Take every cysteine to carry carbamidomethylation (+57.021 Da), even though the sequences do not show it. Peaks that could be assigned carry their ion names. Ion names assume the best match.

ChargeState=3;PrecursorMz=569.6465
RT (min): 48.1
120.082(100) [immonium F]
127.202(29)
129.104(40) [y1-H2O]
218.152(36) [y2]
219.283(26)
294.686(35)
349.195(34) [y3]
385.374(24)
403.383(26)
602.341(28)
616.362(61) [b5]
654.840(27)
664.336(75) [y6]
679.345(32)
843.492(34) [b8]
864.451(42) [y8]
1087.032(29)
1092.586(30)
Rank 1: FQRAIVGASLSDIMAK
Conf.: strong
Alternatives: n/a
Modified residues: none; Molecular formula: C75H127N21O22S; Monoisotopic mass: 1705.9185 Da; Precursor mass error: -0.5 ppm; Bonds covered: 5 of 15; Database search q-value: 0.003; Source protein: Large ribosomal subunit protein eL24 (LOC113500785, A0A7E5WBC6); Protein positions: 78-93; Protein's organism: Trichoplusia ni; Neutral mass: 1705.918 Da; Order not fixed by the main ion series: F1-I5, V6-A8, S9-L10, S11-I13, A15-K16

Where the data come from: The sample material stems from Trichoplusia ni. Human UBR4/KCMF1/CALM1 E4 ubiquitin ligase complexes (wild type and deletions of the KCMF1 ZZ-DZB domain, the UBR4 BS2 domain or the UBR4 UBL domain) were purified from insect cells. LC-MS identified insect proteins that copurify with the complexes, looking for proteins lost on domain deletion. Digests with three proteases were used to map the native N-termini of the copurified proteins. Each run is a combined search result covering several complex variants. Digestion of the proteins employed trypsin. Precursors were fragmented using HCD; instrument: Orbitrap Exploris 480.